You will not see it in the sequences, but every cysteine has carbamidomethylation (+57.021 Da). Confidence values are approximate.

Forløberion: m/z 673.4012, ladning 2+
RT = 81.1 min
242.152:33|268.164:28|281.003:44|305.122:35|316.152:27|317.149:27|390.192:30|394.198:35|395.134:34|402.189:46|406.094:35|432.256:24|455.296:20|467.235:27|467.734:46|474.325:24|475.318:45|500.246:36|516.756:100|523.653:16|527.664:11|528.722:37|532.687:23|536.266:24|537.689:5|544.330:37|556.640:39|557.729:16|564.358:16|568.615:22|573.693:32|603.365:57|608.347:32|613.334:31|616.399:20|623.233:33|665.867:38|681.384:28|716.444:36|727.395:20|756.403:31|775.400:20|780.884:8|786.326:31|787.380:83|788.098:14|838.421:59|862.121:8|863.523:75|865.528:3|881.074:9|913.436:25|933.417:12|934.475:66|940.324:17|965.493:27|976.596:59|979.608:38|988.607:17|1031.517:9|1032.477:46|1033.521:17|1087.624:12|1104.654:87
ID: LQQLFIELTLK - toss-up / LQQIFIELTLK - toss-up
I/L variants: identical fragment masses.
Interpreted peaks (best match):
m/z 474.325: y4
m/z 603.365: y5 +E
m/z 716.444: y6 +I
m/z 863.523: y7 +F
m/z 432.256: y7 2+
m/z 976.596: y8 +L
m/z 1104.654: y9 +Q
m/z 242.152: b2 +LQ
m/z 1087.624: y9-NH3
m/z 544.330: y9-NH3 2+
m/z 608.347: y10-NH3 2+
m/z 613.334: b5-NH3

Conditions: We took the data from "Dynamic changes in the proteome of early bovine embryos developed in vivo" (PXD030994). Organism of origin: Bos taurus. enzyme=trypsin. Spectra from timsTOF Pro.